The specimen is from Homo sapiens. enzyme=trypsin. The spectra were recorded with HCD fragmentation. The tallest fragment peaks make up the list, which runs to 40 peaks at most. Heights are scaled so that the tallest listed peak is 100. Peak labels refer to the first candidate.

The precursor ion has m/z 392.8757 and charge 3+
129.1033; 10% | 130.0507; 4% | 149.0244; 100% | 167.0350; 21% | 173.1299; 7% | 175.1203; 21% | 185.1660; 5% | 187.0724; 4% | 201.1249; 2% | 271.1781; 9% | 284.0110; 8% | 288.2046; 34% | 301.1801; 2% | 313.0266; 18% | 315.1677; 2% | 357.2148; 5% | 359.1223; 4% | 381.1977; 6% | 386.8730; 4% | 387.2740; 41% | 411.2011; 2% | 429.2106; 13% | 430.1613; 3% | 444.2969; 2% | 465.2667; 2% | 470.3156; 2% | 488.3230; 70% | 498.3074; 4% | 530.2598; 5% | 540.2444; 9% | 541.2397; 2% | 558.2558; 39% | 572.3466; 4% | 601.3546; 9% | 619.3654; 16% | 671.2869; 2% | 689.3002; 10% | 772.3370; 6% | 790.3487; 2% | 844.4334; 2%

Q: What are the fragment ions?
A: 175.1203 [y(1) +R]; 288.2046 [y(2) +I]; 387.2740 [y(3) +V]; 488.3230 [y(4) +T]; 619.3654 [y(5) +M]; 315.1677 [b(3) +KAD]; 429.2106 [b(5) +GG]; 558.2558 [b(6) +E]; 689.3002 [b(7) +M]; 790.3487 [b(8) +T]; 271.1781 [y(2)-NH3]; 470.3156 [y(4)-H2O]; 601.3546 [y(5)-H2O]; 301.1801 [y(5)-H2O^2]; 844.4334 [y(8)-H2O]; 411.2011 [b(5)-H2O]; 540.2444 [b(6)-H2O]; 671.2869 [b(7)-H2O]; 772.3370 [b(8)-H2O]; 530.2598 [a(6)]; 386.8730 [prec-H2O^3]; 173.1299 [TV-CO internal]; 187.0724 [AD internal]; 201.1249 [TV internal]; 359.1223 [DGGE internal]

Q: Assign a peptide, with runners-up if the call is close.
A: KADGGEMTVIR - 99%

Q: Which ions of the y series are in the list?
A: y1, y2, y3, y4 and y5.

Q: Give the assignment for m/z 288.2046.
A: mz=288.2046; ion=y(2); description=the last 2 residues (IR), charge 1+

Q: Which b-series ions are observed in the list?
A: b3, b5, b6, b7 and b8.

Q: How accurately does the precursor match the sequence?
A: The mass error is +7.1 ppm, as the calculated m/z is 392.8729.